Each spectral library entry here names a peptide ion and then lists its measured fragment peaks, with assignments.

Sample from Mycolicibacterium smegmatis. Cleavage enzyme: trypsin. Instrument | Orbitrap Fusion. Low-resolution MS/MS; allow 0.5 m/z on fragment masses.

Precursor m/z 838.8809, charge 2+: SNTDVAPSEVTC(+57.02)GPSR
(129.1,8)
(136.1,8)
(147.2,5)
(157.0,5) (y1-H2O)
(175.1,13) (y1)
(185.1,9) (b2-NH3)
(199.0,5)
(202.1,23) (b2)
(216.1,9)
(272.1,5)
(284.3,7)
(285.2,10) (b3-H2O)
(296.1,5)
(303.2,6) (b3)
(316.2,7)
(329.2,6)
(356.2,5)
(357.2,6)
(359.2,6) (y3)
(400.1,11) (b4-H2O)
(401.2,10)
(413.2,5)
(416.3,6) (y4)
(418.2,20) (b4)
(426.2,6)
(428.2,6)
(471.3,7)
(472.2,8)
(482.1,7)
(489.2,8) (a5)
(499.3,8) (b5-H2O)
(517.4,8) (b5)
(540.5,7)
(543.3,6)
(545.5,11) (y10²⁺)
(550.5,6)
(552.3,7)
(570.4,11)
(571.3,6)
(576.4,5) (y5)
(626.3,5)
(638.7,23)
(677.3,12) (y6)
(689.7,19)
(714.0,5)
(744.1,4)
(773.7,7)
(775.4,12)
(776.4,9) (y7)
(779.2,9)
(803.5,14)
(805.5,12)
(821.4,9)
(833.4,5)
(917.1,6)
(992.5,8) (y9)
(1001.4,5)
(1072.5,6) (y10-NH3)
(1089.5,100) (y10)
(1090.5,34) (y10 M+1)
(1100.6,6)
(1160.6,62) (y11)
(1161.6,17) (y11 M+1)
(1259.6,14) (y12)
Confidence: almost certain, 99%

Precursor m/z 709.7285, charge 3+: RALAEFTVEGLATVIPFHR
(143.2,6)
(157.1,6)
(173.2,14)
(175.2,23) (y1)
(185.2,10)
(187.2,7)
(201.2,17)
(254.0,7)
(278.8,16) (y4²⁺)
(295.2,9) (y2-NH3)
(372.4,6)
(381.1,9)
(386.4,28)
(387.2,7)
(395.3,13) (b7²⁺ or b4-NH3)
(412.3,9) (b4)
(422.0,7)
(436.0,29)
(445.0,14) (b8²⁺)
(459.4,9) (y3)
(501.0,6)
(509.3,14) (b9²⁺)
(537.6,12) (b10²⁺)
(538.3,14)
(539.3,15) (y4-NH3)
(541.3,17) (b5)
(556.3,100) (y4)
(557.3,38) (y4 M+1)
(669.4,52) (y5)
(670.4,22)
(688.3,16) (b6)
(745.4,6)
(762.5,5)
(768.5,27) (y6)
(769.4,13) (y6 M+1)
(771.5,38) (b7-H2O)
(772.5,6)
(789.4,42) (b7)
(790.5,17) (b7 M+1)
(860.5,7) (a8)
(869.5,50) (y7)
(870.6,28) (y7 M+1)
(871.5,6)
(888.6,39) (b8)
(889.4,15) (b8 M+1)
(922.4,11)
(940.6,40) (y8)
(941.6,21) (y8 M+1)
(942.5,7)
(1017.6,19) (b9)
(1018.7,6) (b9 M+1)
(1036.7,8) (y9-NH3)
(1074.6,79) (b10)
(1075.6,35) (b10 M+1)
(1076.6,15)
(1110.7,14) (y10)
(1111.7,12) (y10 M+1)
(1159.7,8)
(1187.7,7) (b11)
(1188.6,6) (b11 M+1)
(1240.8,8)
(1259.9,6)
(1341.8,8) (b13-H2O)
(1342.8,7) (b13-H2O M+1)
Confidence: almost certain, 99%

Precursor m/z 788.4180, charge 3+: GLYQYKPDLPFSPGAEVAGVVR
(129.1,33)
(136.1,48) (immonium Y)
(143.1,14) (a2)
(155.1,19)
(157.0,11)
(169.2,21)
(171.1,10) (b2)
(175.1,26) (y1)
(183.1,9)
(185.1,10)
(187.1,10) (y3²⁺)
(197.2,11)
(199.2,9)
(200.1,12)
(213.2,13)
(217.1,16)
(226.1,20)
(243.2,9)
(245.1,17)
(283.1,12)
(292.1,36)
(293.2,10)
(306.1,10) (a3)
(326.2,16)
(327.2,11)
(332.2,20)
(334.2,9) (b3)
(355.2,25)
(373.2,9) (y3)
(430.3,29) (y4)
(454.4,27)
(455.3,11)
(477.8,46) (y10²⁺)
(478.4,25)
(501.4,56) (y5)
(502.4,25) (y5 M+1)
(563.3,9)
(588.3,9) (b10²⁺)
(597.3,11) (a5)
(600.3,40) (y6)
(601.3,16) (y6 M+1)
(625.3,13) (b5)
(662.3,20)
(729.4,37) (y7)
(730.4,13) (y7 M+1)
(739.4,10)
(785.4,12)
(800.4,19) (y8)
(801.5,11) (y8 M+1)
(857.5,54) (y9)
(858.5,87)
(859.5,36)
(860.4,22)
(954.6,100) (y10)
(955.5,62) (y10 M+1)
(956.6,15)
(987.5,13)
(988.7,13)
(1041.5,28) (y11)
(1042.6,22) (y11 M+1)
(1078.5,28) (b9)
(1079.6,21) (b9 M+1)
(1188.7,10) (y12)
(1189.7,10)
Confidence: almost certain, 99%

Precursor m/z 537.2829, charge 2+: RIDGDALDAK
(129.1,40) (a1)
(130.1,30)
(147.1,46) (y1)
(149.1,25)
(150.0,6)
(157.1,10)
(159.0,5)
(167.1,7)
(175.1,7)
(183.1,4)
(185.2,8)
(200.2,11) (y2-H2O)
(201.2,7)
(215.1,6)
(218.2,74) (y2)
(219.2,4)
(221.2,11)
(222.1,6)
(223.1,13)
(225.1,5)
(226.0,6)
(227.1,5)
(229.2,5)
(243.2,4)
(281.1,34)
(282.1,29)
(285.1,7)
(299.1,47)
(300.1,35)
(333.3,14) (y3)
(345.0,12)
(346.0,8)
(355.1,14)
(359.1,8)
(360.1,6)
(385.2,20) (b3)
(415.1,12)
(416.0,32)
(459.3,4) (y9²⁺)
(460.3,5)
(472.2,4)
(473.5,4)
(517.4,6) (y5)
(528.5,14) (p-H2O²⁺)
(540.2,7) (b5-NH3)
(557.3,42) (b5)
(558.3,7) (b5 M+1)
(611.3,4) (b6-NH3)
(628.3,37) (b6)
(629.2,8) (b6 M+1)
(713.5,13)
(741.4,13) (b7)
(742.4,7) (b7 M+1)
(743.4,7)
(758.4,4)
(784.4,10)
(785.5,4)
(839.5,10) (b8-NH3)
(856.5,100) (b8)
(857.4,31) (b8 M+1)
(860.4,4)
(899.4,4)
(927.5,10) (b9)
(945.5,6)
Confidence: almost certain, 99%